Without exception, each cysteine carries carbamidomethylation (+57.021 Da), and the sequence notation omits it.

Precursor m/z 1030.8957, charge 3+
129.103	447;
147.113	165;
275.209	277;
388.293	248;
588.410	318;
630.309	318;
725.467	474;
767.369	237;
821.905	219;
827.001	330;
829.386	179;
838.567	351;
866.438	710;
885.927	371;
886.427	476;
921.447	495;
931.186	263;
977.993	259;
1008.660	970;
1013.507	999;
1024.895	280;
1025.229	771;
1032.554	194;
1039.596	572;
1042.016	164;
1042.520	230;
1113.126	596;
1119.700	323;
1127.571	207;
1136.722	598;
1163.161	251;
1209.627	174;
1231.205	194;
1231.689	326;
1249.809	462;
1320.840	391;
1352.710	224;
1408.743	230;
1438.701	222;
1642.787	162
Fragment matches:
- 147.113: y1 +K
- 275.209: y2 +K
- 388.293: y3 +L
- 588.410: y5 +SI
- 725.467: y6 +H
- 1008.660: y9 +GII
- 1136.722: y10 +Q
- 1249.809: y11 +L
- 1320.840: y12 +A
- 827.001: y15^2 +GFQ
- 1039.596: y19^2
- 1113.126: y20^2 +F
- 1231.205: y22^2 +HV
- 931.186: y25^3 +SKD
- 630.309: b6
- 767.369: b7 +H
- 866.438: b8 +V
- 1013.507: b9 +F
- 1209.627: b11 +PV
- 1438.701: b13 +ND
- 1642.787: b15 +GF
- 821.905: b15^2
- 885.927: b16^2 +Q
- 921.447: b17^2 +A
- 977.993: b18^2 +L
- 1042.016: b19^2 +Q
- 1408.743: b26^2
- 129.103: y1-H2O
- 1119.700: y10-NH3
- 1024.895: precursor-H2O^3
- 1025.229: precursor-NH3^3
- 886.427: b16^2 isotope
- 1042.520: b19^2 isotope
Candidates:
1. IADSKDHVFPVNDGFQALQGIIHSILKK [99%]
Molecular formula: C141H224N38O40 | Precursor mass error: -0.3 ppm | Bond coverage: 17 of 27 | Residues the ladder does not order: I1-D3, S4-D6, P10-V11, N12-D13, G14-F15, G20-I22, S24-I25

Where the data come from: Species sampled: Homo sapiens. The digestion used trypsin. The fragments were produced by HCD.